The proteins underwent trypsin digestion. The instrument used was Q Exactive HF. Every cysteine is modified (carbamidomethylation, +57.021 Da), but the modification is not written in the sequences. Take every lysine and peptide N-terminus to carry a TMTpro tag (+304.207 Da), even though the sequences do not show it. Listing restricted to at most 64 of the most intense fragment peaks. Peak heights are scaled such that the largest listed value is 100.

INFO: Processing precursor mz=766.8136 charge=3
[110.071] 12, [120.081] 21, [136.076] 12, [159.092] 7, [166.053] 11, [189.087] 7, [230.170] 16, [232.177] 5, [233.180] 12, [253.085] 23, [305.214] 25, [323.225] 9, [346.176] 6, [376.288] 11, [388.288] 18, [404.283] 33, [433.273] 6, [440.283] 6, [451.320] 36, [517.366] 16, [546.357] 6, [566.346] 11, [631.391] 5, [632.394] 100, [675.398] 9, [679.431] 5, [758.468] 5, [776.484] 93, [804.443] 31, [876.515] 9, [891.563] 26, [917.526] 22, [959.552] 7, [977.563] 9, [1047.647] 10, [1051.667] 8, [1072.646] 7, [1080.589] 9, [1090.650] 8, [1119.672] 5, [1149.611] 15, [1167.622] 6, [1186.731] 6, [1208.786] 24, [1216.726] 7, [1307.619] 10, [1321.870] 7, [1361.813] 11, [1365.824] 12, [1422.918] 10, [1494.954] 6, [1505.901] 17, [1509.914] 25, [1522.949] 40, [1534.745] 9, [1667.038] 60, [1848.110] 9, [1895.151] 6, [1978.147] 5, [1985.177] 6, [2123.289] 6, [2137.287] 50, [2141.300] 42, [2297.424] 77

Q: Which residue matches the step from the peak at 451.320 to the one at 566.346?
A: Subtraction gives 115.026, which matches the residue mass of aspartate (D) (115.027).

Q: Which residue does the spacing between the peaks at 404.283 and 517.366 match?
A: The gap comes to 113.083. The residue that fits is leucine or isoleucine (L/I), residue mass 113.084.

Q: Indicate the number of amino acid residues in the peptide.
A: It has 12 residues.

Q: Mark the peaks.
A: b3 at 632.394 | y4 at 776.484 | y9 at 1667.038 | b8 at 1522.949 | y1 at 451.320 | b1 at 404.283 | internal PFTIK at 891.563 | tag ion at 305.214 | y5 at 1208.786 | immonium F at 120.081 | b2 at 517.366 | y2 at 566.346 | a1 at 376.288 | y7 at 1422.918 | b11 at 1848.110 | b6 at 977.563 | b5 at 876.515 | b7 at 1090.650 | y6 at 1321.870 | b7-H2O at 1072.646 | b6-H2O at 959.552 | a8 at 1494.954 | y11 at 1895.151 | internal PFT at 346.176 | y3 at 679.431 | y4-H2O at 758.468

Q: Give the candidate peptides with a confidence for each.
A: VLDPFTIKPLDK
Est. probability: 0.99
Likely interfering peptide: QIEELYSISM(+15.99) (2+, m/z 766.90): y1 at 166.053 | y2 at 253.085 | b2 at 546.357 | b3 at 675.398 | b4 at 804.443 | b5 at 917.526 | b6 at 1080.589 | b7 at 1167.622